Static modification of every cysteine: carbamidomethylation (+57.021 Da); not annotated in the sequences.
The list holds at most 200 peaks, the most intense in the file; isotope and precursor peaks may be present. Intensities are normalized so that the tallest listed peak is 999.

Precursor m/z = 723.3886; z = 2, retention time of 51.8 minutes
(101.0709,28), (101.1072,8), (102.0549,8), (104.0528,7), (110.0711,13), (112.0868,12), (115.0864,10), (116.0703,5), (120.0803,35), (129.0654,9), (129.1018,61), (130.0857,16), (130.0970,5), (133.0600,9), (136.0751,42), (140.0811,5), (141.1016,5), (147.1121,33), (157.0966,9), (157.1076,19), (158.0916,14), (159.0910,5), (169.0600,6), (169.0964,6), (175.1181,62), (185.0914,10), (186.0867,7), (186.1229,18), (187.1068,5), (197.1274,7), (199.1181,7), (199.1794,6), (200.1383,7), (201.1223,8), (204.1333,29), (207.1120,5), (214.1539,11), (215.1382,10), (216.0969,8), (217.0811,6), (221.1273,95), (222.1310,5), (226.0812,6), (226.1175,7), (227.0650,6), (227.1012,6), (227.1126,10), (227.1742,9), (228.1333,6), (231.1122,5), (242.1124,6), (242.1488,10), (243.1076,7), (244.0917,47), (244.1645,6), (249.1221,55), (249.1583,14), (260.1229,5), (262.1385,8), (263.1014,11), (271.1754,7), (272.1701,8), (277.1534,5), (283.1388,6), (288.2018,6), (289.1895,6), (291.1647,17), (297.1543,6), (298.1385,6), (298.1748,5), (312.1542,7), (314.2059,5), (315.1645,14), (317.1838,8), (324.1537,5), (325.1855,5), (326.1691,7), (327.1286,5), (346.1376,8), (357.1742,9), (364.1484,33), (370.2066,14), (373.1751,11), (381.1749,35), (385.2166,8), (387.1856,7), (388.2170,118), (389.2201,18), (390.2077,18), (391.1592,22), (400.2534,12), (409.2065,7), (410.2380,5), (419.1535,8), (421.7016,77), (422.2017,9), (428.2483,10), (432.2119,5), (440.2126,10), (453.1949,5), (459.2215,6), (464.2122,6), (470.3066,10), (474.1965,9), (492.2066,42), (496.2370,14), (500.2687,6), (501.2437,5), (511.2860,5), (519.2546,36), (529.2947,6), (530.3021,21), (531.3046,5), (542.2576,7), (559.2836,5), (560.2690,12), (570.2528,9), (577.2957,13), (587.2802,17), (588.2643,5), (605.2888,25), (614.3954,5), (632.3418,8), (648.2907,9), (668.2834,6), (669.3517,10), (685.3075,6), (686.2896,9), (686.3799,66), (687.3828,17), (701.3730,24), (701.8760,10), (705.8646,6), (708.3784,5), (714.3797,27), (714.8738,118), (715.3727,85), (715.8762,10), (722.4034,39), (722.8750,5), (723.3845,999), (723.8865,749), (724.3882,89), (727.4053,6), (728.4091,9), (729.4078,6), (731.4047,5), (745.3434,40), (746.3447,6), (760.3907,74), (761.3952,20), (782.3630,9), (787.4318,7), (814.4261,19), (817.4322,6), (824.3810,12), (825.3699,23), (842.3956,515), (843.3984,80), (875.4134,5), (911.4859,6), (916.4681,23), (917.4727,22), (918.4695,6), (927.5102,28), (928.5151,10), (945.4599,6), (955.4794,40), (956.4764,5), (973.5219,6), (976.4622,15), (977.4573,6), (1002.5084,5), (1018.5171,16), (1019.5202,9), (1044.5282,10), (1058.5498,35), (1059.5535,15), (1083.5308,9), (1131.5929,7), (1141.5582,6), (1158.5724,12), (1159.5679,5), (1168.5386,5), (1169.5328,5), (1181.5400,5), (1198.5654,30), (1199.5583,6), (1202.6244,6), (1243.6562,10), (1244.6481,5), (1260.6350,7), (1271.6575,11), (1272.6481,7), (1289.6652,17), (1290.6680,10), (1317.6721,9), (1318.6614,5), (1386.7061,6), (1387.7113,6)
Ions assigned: 147.1121 [y1 +K] | 204.1333 [y2 +G] | 291.1647 [y3 +S] | 388.2170 [y4 +P] | 519.2546 [y5 +M] | 632.3418 [y6 +L] | 731.4047 [y7 +V] | 1018.5171 [y10 +TGE] | 1131.5929 [y11 +I] | 1260.6350 [y12 +E] | 1317.6721 [y13 +G] | 186.1229 [b2 +KG] | 315.1645 [b3 +E] | 428.2483 [b4 +I] | 529.2947 [b5 +T] | 814.4261 [b8 +GEV] | 927.5102 [b9 +L] | 1058.5498 [b10 +M] | 129.1018 [y1-H2O] | 130.0857 [y1-NH3] | 187.1068 [y2-NH3] | 370.2066 [y4-H2O] | 501.2437 [y5-H2O] | 169.0964 [b2-NH3] | 297.1543 [b3-H2O] | 298.1385 [b3-NH3] | 410.2380 [b4-H2O] | 511.2860 [b5-H2O] | 101.1072 [a1] | 400.2534 [a4] | 714.3797 [parent-H2O²⁺] | 714.8738 [parent-NH3²⁺] | 723.3845 [parent²⁺] | 242.1124 [internal-PSG] | 387.1856 [internal-TGEV] | 102.0549 [immonium E] | 104.0528 [immonium M] | 389.2201 [y4 iso1] | 715.3727 [parent-NH3²⁺ iso1] | 715.8762 [parent-NH3²⁺ iso2] | 723.8865 [parent²⁺ iso1] | 724.3882 [parent²⁺ iso2] | 928.5151 [b9 iso1] | 1019.5202 [y10 iso1] | 1059.5535 [b10 iso1]
ID: KGEITGEVLMPSGK
Posterior probability: 0.99
Modifications: none | Molecular formula: C62H108N16O21S | Mass error: +2.1 ppm | Share of listed intensity explained: 51% | From protein: Filamin B (FLNB, A0A671XTP3) | Residues: 1742-1755 | Taxon: Sparus aurata
Another precursor seems to contribute: RSLITDTEQNLR (2+), giving 175.1181 [y1] | 288.2018 [y2] | 470.3066 [b4] | 530.3021 [y4] | 686.3799 [b6] | 760.3907 [y6] | 787.4318 [b7] | 875.4134 [y7] | 916.4681 [b8] | 976.4622 [y8] | 1044.5282 [b9] | 1158.5724 [b10] | 1202.6244 [y10] | 1271.6575 [b11] | 1289.6652 [y11]

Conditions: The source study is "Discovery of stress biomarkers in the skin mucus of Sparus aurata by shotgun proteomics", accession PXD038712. Biological source: Sparus aurata. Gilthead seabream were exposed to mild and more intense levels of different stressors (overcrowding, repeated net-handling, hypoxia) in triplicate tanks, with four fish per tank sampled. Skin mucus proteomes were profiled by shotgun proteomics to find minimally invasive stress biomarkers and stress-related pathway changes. Sample details: material: skin mucus; treatment: hypoxia. Protease for the digest: trypsin. Spectra were acquired on Q Exactive.